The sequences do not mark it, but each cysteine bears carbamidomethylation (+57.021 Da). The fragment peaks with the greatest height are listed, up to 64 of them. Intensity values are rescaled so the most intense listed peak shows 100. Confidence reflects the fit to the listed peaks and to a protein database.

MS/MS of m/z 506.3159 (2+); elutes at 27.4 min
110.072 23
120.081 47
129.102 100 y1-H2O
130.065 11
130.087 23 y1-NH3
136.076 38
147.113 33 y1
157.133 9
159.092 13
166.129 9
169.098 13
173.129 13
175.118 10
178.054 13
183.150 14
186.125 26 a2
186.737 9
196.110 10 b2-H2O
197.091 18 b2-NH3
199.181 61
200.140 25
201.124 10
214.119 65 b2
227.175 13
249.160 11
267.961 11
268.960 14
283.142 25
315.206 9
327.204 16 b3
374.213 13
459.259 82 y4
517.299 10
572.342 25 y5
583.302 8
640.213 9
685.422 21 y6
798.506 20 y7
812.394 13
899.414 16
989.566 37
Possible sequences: {"VNIIIPNTK": 0.99}
Formula: C46H82N12O13 | Mass error: +4.8 ppm | Explained intensity: 46% | Bond coverage: 5 of 8 | Precursor neutral mass: 1010.617 Da | Order taken from the database: V1-N2, P6-T8

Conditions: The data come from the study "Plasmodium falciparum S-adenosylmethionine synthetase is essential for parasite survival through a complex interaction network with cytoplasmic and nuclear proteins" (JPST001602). Sample details: organism: Plasmodium falciparum; strain: NF54; extract: streptavidin pull-down of biotinylated proteins; method: nanoLC-MS/MS Orbitrap Exploris 480 DDA positive mode. Protease for the digest: trypsin. Fragmentation used: HCD.